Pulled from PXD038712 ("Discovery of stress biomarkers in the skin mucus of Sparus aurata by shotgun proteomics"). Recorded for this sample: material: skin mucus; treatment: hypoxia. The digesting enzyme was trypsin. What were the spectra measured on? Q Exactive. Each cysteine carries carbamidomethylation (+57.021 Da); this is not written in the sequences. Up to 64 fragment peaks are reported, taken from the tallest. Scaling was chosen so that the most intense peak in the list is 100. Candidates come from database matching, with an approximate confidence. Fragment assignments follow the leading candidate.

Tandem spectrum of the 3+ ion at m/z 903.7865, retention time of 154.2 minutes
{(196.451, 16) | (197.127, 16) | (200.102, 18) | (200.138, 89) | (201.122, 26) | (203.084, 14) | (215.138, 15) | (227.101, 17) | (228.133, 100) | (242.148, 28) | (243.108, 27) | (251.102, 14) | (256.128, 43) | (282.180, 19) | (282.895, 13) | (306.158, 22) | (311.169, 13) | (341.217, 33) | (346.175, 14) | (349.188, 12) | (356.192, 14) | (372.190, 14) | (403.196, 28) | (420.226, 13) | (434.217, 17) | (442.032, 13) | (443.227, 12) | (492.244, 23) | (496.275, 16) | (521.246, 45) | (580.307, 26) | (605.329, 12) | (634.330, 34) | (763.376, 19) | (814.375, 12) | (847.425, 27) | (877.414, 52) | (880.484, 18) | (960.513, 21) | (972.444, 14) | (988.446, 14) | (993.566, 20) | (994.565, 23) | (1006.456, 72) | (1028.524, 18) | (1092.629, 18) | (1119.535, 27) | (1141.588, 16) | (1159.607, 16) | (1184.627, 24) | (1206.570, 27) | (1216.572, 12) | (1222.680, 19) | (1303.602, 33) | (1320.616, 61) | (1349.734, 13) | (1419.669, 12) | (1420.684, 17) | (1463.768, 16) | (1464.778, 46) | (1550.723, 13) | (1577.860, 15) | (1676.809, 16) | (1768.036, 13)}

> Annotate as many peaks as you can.
b2+ 251.102, y2+ 306.158, b3-H2O+ 346.175, internal-QLN 356.192, y3+ 434.217, b4+ 492.244, y4+ 521.246, b5+ 605.329, y5+ 634.330, y6+ 763.376, b7+ 847.425, y7+ 877.414, b8+ 960.513, y8-H2O+ 988.446, y8+ 1006.456, y9+ 1119.535, b10-H2O+ 1141.588, b10+ 1159.607, y10+ 1206.570, y11-NH3+ 1303.602, y11+ 1320.616, y12+ 1419.669, y12+ iso1 1420.684, y13+ 1550.723

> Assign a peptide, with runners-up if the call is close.
1) YSLQLNQLQAMVNSLENELSQMR 99%

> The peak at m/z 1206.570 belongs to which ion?
m/z 1206.570, ion y10+, the last 10 residues (SLENELSQMR), charge 1+.

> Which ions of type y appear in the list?
y2, y3, y4, y5, y6, y7, y8, y9, y10, y11, y12 and y13.

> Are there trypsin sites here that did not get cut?
No, none.

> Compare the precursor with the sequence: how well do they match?
theoretical_mz=903.7827; error=+4.2 ppm.